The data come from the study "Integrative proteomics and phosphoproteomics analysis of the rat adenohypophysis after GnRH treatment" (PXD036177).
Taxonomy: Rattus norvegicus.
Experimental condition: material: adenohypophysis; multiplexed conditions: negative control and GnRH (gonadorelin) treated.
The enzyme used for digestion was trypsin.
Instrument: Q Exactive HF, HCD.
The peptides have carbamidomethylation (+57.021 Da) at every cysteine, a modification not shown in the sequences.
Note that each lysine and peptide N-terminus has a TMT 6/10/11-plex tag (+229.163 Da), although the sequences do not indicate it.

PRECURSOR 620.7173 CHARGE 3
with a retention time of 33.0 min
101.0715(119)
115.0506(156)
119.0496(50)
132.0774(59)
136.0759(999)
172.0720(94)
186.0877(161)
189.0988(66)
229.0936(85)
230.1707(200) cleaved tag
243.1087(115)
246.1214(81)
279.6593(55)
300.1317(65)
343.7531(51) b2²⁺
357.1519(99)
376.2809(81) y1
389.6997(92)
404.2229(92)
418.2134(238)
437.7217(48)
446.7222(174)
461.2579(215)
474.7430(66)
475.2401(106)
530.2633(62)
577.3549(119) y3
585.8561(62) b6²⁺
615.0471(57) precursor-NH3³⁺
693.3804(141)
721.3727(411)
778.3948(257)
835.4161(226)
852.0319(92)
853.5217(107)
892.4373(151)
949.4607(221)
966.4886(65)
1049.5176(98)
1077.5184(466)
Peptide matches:
1) VKPLNCLSNK (confidence 90%)
Modified residues: only the fixed ones
Theoretical neutral mass: 1859.1271 Da
Matched intensity: 9%
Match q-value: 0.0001
Observed mass: 1859.130 Da
Stretches of unproven order: V1-K2, P3-C6, S8-N9